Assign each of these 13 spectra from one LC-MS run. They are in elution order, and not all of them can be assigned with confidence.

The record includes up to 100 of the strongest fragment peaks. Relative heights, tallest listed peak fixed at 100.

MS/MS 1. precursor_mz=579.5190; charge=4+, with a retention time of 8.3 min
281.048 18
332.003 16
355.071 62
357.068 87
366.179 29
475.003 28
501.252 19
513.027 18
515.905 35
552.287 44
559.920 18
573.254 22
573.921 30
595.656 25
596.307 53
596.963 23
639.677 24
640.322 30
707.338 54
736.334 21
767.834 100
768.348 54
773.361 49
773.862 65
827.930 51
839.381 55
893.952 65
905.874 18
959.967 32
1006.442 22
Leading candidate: not identified

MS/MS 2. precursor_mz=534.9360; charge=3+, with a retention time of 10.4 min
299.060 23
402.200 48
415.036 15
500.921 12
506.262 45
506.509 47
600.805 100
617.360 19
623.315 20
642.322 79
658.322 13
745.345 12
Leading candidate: unknown

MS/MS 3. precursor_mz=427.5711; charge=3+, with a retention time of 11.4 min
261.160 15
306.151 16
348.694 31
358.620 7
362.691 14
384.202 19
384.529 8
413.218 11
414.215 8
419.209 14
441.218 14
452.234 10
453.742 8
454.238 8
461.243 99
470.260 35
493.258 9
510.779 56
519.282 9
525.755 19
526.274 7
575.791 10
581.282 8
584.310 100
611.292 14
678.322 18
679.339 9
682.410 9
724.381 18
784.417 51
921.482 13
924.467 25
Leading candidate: no peptide assigned

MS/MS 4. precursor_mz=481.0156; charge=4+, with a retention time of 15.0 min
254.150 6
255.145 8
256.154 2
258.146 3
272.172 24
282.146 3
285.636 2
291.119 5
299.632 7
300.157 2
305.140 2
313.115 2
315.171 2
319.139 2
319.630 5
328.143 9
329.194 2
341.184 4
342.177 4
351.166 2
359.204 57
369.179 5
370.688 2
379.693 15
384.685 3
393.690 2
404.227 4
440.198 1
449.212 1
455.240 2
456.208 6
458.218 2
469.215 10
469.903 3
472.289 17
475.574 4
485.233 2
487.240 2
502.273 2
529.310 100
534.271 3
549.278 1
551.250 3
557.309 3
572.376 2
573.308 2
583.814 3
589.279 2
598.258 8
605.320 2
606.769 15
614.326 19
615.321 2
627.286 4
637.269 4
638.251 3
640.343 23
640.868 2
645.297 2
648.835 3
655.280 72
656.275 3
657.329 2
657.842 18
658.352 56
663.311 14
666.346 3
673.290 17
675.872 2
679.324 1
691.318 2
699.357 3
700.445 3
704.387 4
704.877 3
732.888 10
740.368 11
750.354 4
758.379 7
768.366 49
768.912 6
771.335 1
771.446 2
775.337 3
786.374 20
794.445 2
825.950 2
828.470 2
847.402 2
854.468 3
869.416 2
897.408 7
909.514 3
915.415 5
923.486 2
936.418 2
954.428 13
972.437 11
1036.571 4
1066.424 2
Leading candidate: none found
Seems to contain ions of: ESNREGLEGISPR, charge 3, m/z 481.91; its peaks: 272.172 y2 | 359.204 y3 | 472.289 y4 | 529.310 y5 | 658.352 y6 | 673.290 b6 | 786.374 b7 | 915.415 b8 | 972.437 b9

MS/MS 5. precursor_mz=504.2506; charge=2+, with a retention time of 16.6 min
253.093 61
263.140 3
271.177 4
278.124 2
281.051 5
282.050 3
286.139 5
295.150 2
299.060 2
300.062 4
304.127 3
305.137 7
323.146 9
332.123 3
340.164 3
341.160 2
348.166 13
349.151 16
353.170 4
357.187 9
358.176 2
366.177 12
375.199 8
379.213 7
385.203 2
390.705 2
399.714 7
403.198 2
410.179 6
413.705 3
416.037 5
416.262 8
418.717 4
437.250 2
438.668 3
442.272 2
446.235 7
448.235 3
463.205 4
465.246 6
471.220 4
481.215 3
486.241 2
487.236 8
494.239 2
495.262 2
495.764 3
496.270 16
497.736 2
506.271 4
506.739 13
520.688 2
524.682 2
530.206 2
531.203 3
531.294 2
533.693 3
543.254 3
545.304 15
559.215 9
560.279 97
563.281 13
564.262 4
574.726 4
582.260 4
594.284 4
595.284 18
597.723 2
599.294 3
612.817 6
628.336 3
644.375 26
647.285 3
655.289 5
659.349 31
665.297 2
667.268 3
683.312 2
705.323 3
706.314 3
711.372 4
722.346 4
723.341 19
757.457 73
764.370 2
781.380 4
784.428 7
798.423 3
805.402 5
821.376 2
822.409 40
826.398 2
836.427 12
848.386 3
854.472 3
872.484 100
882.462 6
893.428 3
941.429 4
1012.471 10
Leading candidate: no peptide assigned

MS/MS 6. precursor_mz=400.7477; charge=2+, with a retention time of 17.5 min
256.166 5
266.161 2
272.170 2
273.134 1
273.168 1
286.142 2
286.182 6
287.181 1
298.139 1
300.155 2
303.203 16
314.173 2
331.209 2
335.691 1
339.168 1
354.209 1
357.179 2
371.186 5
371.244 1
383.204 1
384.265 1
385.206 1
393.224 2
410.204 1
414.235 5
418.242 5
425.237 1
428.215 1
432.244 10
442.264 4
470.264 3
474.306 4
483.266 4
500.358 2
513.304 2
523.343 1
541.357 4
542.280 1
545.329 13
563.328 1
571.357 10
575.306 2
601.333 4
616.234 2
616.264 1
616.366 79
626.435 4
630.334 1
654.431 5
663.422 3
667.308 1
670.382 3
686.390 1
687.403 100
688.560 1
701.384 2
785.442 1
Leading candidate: IAALEGVK
Estimated probability: 0.90
Elemental formula: C36H65N9O11
Intensity explained: 70%
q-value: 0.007
Stretches of unproven order: G6-K8
Interpreted peaks: 303.203 y3 | 432.244 y4 | 545.329 y5 | 273.168 y5^2+ | 616.366 y6 | 687.403 y7 | 256.166 b3 | 414.235 y4-H2O | 670.382 y7-NH3 | 335.691 y7-NH3^2+ | 286.142 int(EGV) | 300.155 int(LEG) | 314.173 int(ALE) | 385.206 int(AALE)

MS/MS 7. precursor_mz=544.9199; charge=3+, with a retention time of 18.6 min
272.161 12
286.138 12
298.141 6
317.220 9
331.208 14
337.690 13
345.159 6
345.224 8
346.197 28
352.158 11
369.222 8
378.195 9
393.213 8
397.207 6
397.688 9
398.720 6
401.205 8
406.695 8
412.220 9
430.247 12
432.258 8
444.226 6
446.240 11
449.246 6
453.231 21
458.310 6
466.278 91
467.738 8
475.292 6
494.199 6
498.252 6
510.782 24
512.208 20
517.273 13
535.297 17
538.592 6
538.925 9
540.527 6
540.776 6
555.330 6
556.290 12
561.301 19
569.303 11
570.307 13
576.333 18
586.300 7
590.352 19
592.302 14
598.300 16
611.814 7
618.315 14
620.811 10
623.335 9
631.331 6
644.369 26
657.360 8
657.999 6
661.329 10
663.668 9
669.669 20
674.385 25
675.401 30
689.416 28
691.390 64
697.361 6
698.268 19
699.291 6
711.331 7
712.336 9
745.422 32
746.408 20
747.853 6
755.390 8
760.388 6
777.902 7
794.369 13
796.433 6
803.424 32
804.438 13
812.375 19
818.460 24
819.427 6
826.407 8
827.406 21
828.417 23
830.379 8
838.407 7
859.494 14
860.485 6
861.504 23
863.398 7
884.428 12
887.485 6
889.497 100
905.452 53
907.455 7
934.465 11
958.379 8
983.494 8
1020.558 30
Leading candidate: no confident match
Seems to contain ions of: GIDVHTGSAVEKVEHTADGVR, charge 4, m/z 545.03; its peaks: 286.138 b3 | 331.208 y3 | 517.273 y5 | 838.407 b9 | 884.428 y8 | 983.494 y9

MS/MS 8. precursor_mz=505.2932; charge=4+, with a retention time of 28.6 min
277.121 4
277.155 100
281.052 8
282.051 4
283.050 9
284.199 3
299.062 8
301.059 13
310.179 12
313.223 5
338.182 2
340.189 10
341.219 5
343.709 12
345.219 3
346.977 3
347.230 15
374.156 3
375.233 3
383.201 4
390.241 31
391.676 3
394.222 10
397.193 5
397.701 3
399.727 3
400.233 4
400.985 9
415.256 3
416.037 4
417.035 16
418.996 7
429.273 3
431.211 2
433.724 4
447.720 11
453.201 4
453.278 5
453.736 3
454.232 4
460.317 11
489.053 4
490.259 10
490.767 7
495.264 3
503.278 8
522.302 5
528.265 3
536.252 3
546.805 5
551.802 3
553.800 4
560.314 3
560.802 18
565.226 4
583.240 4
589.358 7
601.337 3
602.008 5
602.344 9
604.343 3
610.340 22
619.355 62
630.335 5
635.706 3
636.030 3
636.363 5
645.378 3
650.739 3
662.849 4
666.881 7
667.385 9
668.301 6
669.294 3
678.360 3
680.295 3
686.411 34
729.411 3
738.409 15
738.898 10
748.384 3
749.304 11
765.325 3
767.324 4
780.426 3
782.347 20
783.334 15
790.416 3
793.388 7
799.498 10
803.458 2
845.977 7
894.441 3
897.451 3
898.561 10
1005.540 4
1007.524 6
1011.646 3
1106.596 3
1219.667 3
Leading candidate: unknown

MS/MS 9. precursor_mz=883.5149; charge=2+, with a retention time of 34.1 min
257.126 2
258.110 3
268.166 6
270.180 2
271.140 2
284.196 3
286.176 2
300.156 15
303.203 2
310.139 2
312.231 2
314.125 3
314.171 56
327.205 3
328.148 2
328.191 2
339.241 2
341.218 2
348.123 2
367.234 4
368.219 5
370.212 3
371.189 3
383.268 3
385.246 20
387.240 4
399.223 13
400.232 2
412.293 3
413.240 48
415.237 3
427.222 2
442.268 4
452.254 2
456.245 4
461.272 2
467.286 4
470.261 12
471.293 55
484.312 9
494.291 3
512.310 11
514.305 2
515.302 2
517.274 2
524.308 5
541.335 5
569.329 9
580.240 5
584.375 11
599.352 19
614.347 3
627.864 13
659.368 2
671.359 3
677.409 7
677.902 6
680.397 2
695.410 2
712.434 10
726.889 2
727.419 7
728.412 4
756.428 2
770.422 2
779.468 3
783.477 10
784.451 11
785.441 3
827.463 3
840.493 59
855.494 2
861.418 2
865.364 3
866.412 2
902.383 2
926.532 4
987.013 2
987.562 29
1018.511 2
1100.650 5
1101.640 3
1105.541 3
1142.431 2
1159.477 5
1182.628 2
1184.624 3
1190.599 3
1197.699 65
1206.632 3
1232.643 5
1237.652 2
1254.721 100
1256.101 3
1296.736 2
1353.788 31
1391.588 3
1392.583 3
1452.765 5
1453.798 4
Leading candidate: no confident match

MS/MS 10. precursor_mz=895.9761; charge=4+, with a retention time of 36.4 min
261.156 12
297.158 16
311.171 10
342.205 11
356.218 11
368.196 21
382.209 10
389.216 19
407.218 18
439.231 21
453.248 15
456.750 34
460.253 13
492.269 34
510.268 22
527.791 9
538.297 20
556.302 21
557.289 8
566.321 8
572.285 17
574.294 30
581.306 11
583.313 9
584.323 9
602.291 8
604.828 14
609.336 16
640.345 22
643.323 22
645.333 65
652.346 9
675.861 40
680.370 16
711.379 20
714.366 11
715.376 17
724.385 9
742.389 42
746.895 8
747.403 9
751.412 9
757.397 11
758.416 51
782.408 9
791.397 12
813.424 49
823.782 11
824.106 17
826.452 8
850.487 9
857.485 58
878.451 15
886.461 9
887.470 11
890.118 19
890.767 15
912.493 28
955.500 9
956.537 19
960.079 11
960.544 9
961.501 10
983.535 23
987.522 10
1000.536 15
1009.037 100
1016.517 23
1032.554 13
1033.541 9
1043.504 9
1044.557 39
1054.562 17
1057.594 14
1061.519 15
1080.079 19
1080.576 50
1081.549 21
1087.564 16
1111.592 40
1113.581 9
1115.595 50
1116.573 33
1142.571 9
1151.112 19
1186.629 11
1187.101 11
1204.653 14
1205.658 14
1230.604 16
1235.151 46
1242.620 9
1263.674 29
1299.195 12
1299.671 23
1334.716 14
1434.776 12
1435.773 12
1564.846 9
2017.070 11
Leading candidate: no peptide assigned
Seems to contain ions of: WGVSAAAVAVAAGPAAAAAPVEEKTEFTVVLANAGANK, charge 4, m/z 895.73; its peaks: 261.156 y2 | 389.216 y4 | 460.253 y5 | 572.285 b6 | 574.294 y6 | 643.323 b7 | 645.333 y7 | 742.389 b8 | 758.416 y8 | 813.424 b9 | 857.485 y9 | 912.493 b10 | 983.535 b11 | 1054.562 b12 | 1057.594 y11 | 1111.592 b13 | 2017.070 y19

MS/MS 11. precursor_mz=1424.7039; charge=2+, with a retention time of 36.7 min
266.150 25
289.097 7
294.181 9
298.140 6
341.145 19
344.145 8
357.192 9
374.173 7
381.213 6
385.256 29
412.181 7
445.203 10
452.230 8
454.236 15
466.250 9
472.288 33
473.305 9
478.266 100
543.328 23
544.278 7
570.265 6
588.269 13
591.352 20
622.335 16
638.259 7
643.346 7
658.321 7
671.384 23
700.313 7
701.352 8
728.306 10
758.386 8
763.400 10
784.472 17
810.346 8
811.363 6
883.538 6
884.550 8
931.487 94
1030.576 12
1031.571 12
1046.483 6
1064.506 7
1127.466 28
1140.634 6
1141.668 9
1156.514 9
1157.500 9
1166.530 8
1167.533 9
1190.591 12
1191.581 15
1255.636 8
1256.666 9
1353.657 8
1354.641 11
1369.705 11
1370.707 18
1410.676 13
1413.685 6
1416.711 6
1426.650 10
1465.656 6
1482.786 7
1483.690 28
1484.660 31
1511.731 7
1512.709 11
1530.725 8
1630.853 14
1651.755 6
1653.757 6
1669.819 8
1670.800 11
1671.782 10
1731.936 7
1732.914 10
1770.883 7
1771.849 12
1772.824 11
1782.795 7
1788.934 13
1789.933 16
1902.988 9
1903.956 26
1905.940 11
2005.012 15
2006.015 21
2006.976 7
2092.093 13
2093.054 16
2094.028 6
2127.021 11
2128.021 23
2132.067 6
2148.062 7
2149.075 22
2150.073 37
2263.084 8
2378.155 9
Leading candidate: no reliable match
Seems to contain ions of: MLVEDLGSTNGTFLNDQEVLQASPLR, charge 2, m/z 1424.21; its peaks: 385.256 y3 | 472.288 y4 | 543.328 y5 | 588.269 b5 | 671.384 y6 | 701.352 b6 | 784.472 y7 | 883.538 y8 | 1140.634 y10 | 1369.705 y12 | 1482.786 y13

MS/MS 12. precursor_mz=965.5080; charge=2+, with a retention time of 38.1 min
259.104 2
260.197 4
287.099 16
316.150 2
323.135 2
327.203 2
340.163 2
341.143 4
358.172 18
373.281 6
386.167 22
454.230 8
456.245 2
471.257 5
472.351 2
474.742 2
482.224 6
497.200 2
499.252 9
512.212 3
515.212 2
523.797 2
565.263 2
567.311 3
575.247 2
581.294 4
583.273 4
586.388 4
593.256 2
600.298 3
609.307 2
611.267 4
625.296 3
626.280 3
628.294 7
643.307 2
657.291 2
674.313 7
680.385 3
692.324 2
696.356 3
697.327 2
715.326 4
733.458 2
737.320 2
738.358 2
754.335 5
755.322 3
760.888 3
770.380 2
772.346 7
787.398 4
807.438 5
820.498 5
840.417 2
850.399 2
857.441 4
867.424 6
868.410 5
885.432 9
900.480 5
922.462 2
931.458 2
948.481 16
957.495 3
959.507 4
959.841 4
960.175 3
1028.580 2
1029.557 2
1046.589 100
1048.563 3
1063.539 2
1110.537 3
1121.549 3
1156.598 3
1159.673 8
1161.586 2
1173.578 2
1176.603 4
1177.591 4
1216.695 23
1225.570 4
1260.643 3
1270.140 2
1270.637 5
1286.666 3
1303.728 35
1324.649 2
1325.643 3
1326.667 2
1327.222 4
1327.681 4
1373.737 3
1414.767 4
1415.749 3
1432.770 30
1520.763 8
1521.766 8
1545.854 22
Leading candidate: not identified

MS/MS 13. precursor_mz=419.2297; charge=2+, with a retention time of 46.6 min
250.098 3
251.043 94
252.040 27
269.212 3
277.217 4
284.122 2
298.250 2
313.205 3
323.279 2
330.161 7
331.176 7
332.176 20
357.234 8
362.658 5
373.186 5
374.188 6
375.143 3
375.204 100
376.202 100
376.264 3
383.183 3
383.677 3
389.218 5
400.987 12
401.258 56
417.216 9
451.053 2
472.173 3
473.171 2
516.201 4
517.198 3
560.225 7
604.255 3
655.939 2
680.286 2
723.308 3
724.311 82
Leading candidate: no confident match

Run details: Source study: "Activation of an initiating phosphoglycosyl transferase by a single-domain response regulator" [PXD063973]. Sample source (organism): Myxococcus xanthus DK 1622. The study asks how the phosphorylated single-domain response regulator EpsW activates exopolysaccharide biosynthesis in Myxococcus xanthus. It compares whole-cell proteomes of an epsW deletion mutant and wild type, and uses MiniTurbo proximity labelling (mTurbo-EpsW versus an sfGFP-mTurbo control) in wild type, difE and difD difG mutant backgrounds to find EpsW interaction partners. The sample: strain: DK1622 background; material: cells. The protease used was trypsin. The measurements used Orbitrap Exploris 480 as the mass spectrometer and HCD for fragmentation.